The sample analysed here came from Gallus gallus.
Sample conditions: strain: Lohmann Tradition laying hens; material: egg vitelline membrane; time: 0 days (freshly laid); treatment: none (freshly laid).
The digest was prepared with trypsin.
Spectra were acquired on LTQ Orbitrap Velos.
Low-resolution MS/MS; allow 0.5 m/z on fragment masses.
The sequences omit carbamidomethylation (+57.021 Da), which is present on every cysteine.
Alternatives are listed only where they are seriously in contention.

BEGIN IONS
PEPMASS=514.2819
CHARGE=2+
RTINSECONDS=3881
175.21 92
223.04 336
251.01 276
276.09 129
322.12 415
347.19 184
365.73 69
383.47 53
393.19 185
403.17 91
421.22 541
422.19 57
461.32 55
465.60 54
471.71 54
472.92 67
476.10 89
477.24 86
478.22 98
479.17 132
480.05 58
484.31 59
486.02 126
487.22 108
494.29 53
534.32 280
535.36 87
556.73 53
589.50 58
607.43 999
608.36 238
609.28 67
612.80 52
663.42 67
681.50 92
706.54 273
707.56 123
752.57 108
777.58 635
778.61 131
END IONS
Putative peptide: SYAVIFATR - 99%
Theoretical neutral mass: 1026.5498 Da | Precursor mass error: -0.6 ppm | Share of listed intensity explained: 78% | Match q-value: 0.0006 | Stretches of unproven order: S1-Y2
Annotated peaks:
* 175.21 = y(1)
* 223.04 = a(2)
* 251.01 = b(2)
* 276.09 = y(2)
* 322.12 = b(3)
* 347.19 = y(3)
* 403.17 = b(4)-H2O
* 421.22 = b(4)
* 422.19 = b(4) M+1
* 494.29 = y(4)
* 534.32 = b(5)
* 535.36 = b(5) M+1
* 589.50 = y(5)-H2O
* 607.43 = y(5)
* 608.36 = y(5) M+1
* 663.42 = b(6)-H2O
* 681.50 = b(6)
* 706.54 = y(6)
* 707.56 = y(6) M+1
* 752.57 = b(7)
* 777.58 = y(7)
* 778.61 = y(7) M+1